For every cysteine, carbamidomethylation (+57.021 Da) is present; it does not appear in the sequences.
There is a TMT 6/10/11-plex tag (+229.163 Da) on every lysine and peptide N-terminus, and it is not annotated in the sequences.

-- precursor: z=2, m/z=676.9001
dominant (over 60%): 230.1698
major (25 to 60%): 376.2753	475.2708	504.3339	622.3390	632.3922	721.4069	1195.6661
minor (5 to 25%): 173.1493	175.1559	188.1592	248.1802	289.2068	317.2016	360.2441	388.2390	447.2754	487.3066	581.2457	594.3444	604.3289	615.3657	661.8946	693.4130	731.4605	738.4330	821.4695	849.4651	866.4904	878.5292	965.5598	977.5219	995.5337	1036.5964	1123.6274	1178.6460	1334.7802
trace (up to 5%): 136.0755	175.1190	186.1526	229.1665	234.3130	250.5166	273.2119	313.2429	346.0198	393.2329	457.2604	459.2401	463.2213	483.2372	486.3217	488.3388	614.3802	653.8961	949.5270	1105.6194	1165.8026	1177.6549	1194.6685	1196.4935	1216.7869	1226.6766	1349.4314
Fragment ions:
| m/z | ion |
|---|---|
| 230.1698 | whole tag |
| 289.2068 | a1+ |
| 317.2016 | b1+ |
| 360.2441 | a2+ |
| 376.2753 | y1+ |
| 388.2390 | b2+ |
| 447.2754 | a3+ |
| 457.2604 | b3-H2O+ |
| 475.2708 | b3+ |
| 486.3217 | y2-H2O+ |
| 487.3066 | y2-NH3+ |
| 504.3339 | y2+ |
| 594.3444 | a4+ |
| 604.3289 | b4-H2O+ |
| 614.3802 | y3-H2O+ |
| 615.3657 | y3-NH3+ |
| 622.3390 | b4+ |
| 632.3922 | y3+ |
| 693.4130 | a5+ |
| 721.4069 | b5+ |
| 731.4605 | y4+ |
| 821.4695 | a6+ |
| 849.4651 | b6+ |
| 878.5292 | y5+ |
| 949.5270 | a7+ |
| 965.5598 | y6+ |
| 977.5219 | b7+ |
| 1036.5964 | y7+ |
Top hit: SASFVQQK [firm]
Modifications: only the fixed ones
Calculated mass: 1351.7865 Da
Mass error: -0.7 ppm
Cleavages seen: 7 of 7
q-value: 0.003
Taxon: Mus musculus
Neutral mass: 1351.786 Da
Termini: one end was not made by the enzyme
Residues the ladder does not order: none

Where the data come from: Species of origin: Mus musculus. Experimental condition: strain: C57BL/6J; genotype: wild type. The proteins had been digested by trypsin. Data acquired on Orbitrap Fusion Lumos.